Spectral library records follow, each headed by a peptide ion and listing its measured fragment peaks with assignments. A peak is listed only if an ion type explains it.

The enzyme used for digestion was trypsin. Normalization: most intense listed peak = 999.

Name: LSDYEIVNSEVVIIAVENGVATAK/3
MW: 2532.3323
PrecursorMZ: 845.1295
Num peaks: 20
86.095 290 imm L/I
136.075 231 imm Y
316.155 262 b3
390.233 264 y4
528.314 247 y6-H2O
546.327 231 y6
608.251 348 b5
660.378 420 y7
721.349 289 b6
789.423 636 y8
802.402 232 b7-H2O
820.409 289 b7
888.482 825 y9
959.530 999 y10
1072.606 394 y11
1132.520 175 b10-H2O
1150.544 595 b10
1185.702 190 y12
1249.571 174 b11
1348.664 174 b12
Chance of being right: 99%

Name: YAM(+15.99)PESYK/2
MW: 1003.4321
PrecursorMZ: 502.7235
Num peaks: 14
70.066 34 imm P
84.046 70 imm E-H2O
84.082 999 imm K-NH3
129.102 761 y1-H2O
130.086 288 y1-NH3
136.076 658 imm Y
147.113 499 y1
207.113 391 a2
235.108 199 b2
318.148 48 b3-CH4SO
382.140 35 b3
385.672 41 y6 2+
397.209 119 y3
623.304 816 y5
Chance of being right: 95%

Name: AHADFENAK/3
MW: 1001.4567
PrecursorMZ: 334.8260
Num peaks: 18
84.045 667 imm E-H2O
84.081 300 imm K-NH3
87.056 34 imm N
102.055 461 imm E
110.072 193 imm H
120.081 999 imm F
129.102 967 y1-H2O
130.087 347 y1-NH3
147.113 543 y1
209.103 373 b2
218.150 204 y2
280.139 86 b3
315.167 168 y3-NH3
332.193 153 y3
395.169 381 b4
443.224 212 y4-H2O
461.236 65 y4
542.233 77 b5
Chance of being right: 99%

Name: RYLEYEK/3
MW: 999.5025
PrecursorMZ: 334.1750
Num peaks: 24
84.045 380 imm E-H2O
84.082 211 imm K-NH3
86.097 843 imm L/I
102.056 414 imm E
112.087 21 imm R-NH3
129.103 246 y1-H2O
130.087 204 y1-NH3
136.076 300 imm Y
147.113 365 y1
220.114 10 y3 2+
258.145 261 y2-H2O
265.118 131 int(EY-CO)
276.155 133 y2
292.177 360 a2
293.114 44 int(EY)
303.146 22 b2-NH3
320.172 999 b2
405.261 265 a3
433.256 553 b3
439.219 278 y3
534.302 12 a4
550.251 299 y4-H2O
562.300 96 b4
568.264 125 y4
Chance of being right: 99%

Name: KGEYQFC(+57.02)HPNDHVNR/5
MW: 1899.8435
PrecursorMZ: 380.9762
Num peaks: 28
84.045 582 imm E-H2O
84.082 479 imm K-NH3
87.056 54 imm N
88.040 148 imm D
101.072 52 imm Q
102.056 192 imm E
110.072 785 imm H
120.081 444 imm F
133.043 108 imm C(cam)
136.076 999 imm Y
175.119 171 y1
186.124 95 b2
289.162 120 y2
297.156 112 b3-H2O
298.097 100 int(C(+57.02)H)
315.167 266 b3
388.231 246 y3
417.698 46 y7-NH3 2+
464.191 57 int(HPND)
494.737 47 y8 2+
525.291 293 y4
640.319 68 y5
754.359 86 y6
851.412 606 y7
970.464 75 y8-H2O
988.469 55 y8
1148.506 101 y9
1406.604 193 y11-NH3
Chance of being right: 99%